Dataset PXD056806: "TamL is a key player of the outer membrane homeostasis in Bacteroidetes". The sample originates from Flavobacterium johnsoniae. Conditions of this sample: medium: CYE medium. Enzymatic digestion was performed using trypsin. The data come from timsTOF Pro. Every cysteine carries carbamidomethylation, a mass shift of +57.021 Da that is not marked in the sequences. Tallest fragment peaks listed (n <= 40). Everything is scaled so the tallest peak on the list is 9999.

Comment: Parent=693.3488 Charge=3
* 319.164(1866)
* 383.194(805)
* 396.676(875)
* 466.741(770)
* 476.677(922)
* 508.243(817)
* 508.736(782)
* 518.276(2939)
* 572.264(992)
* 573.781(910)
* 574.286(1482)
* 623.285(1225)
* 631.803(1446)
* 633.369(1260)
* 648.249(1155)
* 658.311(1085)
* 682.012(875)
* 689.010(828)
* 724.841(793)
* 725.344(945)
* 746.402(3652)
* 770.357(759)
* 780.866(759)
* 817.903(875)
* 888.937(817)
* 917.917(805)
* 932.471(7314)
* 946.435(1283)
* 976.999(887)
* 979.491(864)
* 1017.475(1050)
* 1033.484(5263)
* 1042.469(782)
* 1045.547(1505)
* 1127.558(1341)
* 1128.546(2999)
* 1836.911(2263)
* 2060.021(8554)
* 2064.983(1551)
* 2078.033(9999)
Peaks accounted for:
mz,ion
319.164,y3
746.402,y7
932.471,y9
466.741,y9++
1045.547,y10
1836.911,y17
1033.484,b9
573.781,b10++
817.903,y15-NH3++
508.243,b9-H2O++
508.736,b9-NH3++
1128.546,b10-H2O
658.311,b12-NH3++
2078.033,parent
Likeliest peptide: QLNAHPWDALDANLTVGDK 90%
Chemical formula: C91H140N26O30
Theoretical neutral mass: 2077.0229 Da
Bonds covered: 5 of 18
Protein's organism: Flavobacterium johnsoniae
Observed mass: 2077.025 Da